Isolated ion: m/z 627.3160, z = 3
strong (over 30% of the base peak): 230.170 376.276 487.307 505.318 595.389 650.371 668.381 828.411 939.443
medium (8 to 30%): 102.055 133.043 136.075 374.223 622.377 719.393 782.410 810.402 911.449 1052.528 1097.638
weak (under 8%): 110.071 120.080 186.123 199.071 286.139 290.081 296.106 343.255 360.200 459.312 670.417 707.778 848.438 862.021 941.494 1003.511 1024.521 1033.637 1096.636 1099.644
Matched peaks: 939.44 = b6 | 668.38 = y3 | 505.32 = y2 | 376.28 = y1 | 828.41 = y4 | 650.37 = b4 | 487.31 = b3 | 230.17 = whole tag | 136.08 = imm(Y) | 810.40 = b5 | 133.04 = imm(C(cam)) | 1052.53 = b7 | 911.45 = a6 | 622.38 = a4 | 782.41 = a5 | 102.06 = imm(E) | 374.22 = b2 | 941.49 = y5 | 290.08 = internal-C(+57.02)E | 459.31 = a3
Candidates:
1) (+229.16)-GSLYC(+57.02)ELC(+57.02)YEK(+229.16) (prob. 0.99)
Monoisotopic mass: 1878.9262 Da; Error: +0.0 ppm; Matched intensity: 70%; Backbone bonds with an ion: 9 of 10; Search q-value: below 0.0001; Precursor neutral mass: 1878.926 Da; Residues whose order the peaks leave open: G1-S2

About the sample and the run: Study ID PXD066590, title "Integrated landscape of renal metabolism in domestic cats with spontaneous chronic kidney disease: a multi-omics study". The sample material stems from Felis catus. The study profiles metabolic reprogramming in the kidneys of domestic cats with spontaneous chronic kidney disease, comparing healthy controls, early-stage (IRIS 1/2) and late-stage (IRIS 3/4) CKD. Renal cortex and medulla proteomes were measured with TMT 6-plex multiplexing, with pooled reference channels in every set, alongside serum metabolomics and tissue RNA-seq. Sample conditions: material: kidney medulla. Peptides were produced with trypsin as the protease. MS used: Orbitrap Fusion Lumos.